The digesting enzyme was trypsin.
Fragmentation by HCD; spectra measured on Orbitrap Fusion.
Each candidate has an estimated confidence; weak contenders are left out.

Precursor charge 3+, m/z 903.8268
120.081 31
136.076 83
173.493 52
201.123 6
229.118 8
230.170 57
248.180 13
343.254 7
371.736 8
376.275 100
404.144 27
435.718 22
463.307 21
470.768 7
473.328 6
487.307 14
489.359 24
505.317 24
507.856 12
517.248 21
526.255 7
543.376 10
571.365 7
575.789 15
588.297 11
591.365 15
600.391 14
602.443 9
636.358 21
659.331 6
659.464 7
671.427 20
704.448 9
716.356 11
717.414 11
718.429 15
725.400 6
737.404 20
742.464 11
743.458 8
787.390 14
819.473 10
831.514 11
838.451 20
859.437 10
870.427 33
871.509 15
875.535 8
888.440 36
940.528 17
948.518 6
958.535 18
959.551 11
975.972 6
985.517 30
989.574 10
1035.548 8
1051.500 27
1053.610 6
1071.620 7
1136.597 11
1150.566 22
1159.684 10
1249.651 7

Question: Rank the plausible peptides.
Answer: (+229.16)-SGILAAESIFNQLTSEN(+0.98)LQSK(+229.16)
ID confidence: 99%

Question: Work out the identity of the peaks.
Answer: 120.081 is Imm-F | 230.170 is cleaved tag | 376.275 is y1 | 463.307 is y2 | 487.307 is b3 | 591.365 is y3 | 600.391 is b4 | 671.427 is b5 | 704.448 is y4 | 742.464 is b6 | 819.473 is y5 | 871.509 is b7 | 940.528 is b8-H2O | 948.518 is y6 | 958.535 is b8 | 1035.548 is y7 | 1053.610 is b9-H2O | 1071.620 is b9 | 1136.597 is y8

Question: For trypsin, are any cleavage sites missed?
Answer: No missed cleavages.

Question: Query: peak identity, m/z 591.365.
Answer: m/z 591.365 is y3: the last 3 residues (QSK), charge 1+.